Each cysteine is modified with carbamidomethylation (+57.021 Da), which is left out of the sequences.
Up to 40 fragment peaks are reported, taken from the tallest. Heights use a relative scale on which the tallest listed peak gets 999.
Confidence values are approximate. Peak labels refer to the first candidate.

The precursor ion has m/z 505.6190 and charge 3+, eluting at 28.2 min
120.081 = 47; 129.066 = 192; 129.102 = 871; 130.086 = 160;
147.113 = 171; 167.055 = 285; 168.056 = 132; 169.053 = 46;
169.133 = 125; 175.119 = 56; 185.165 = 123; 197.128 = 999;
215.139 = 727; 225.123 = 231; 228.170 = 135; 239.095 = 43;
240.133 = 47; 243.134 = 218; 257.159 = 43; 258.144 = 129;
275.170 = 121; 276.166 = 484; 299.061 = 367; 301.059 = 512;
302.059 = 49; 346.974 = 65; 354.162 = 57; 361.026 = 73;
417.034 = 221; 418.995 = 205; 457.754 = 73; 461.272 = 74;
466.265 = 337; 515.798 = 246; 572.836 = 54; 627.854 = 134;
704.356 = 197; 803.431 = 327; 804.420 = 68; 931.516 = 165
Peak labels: 147.113 (y1 +K) | 275.170 (y2 +Q) | 461.272 (y4 +SV) | 704.356 (y6 +NE) | 803.431 (y7 +V) | 931.516 (y8 +K) | 466.265 (y8^2) | 515.798 (y9^2 +V) | 243.134 (b2 +EI) | 129.102 (y1-H2O) | 130.086 (y1-NH3) | 257.159 (y2-H2O) | 258.144 (y2-NH3) | 457.754 (y8-NH3^2) | 627.854 (y11-H2O^2) | 225.123 (b2-H2O) | 354.162 (b3-H2O) | 215.139 (a2)
Putative IDs: {"EIEIVKVNESVQK": "99%"}
Modified residues: none
Chemical formula: C66H115N17O23
Monoisotopic mass: 1513.8352 Da
Organism: Caulobacter vibrioides
Observed mass: 1513.835 Da

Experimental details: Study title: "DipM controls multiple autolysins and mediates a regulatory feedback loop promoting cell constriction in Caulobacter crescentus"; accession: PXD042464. The material is from Caulobacter vibrioides. The sample: strain: NA1000 derivative; material: cells; extract: anti-FLAG co-immunoprecipitation after formaldehyde crosslinking. Enzyme used for proteolysis: trypsin. The fragmentation method was HCD, and the measurements were made on Q Exactive Plus.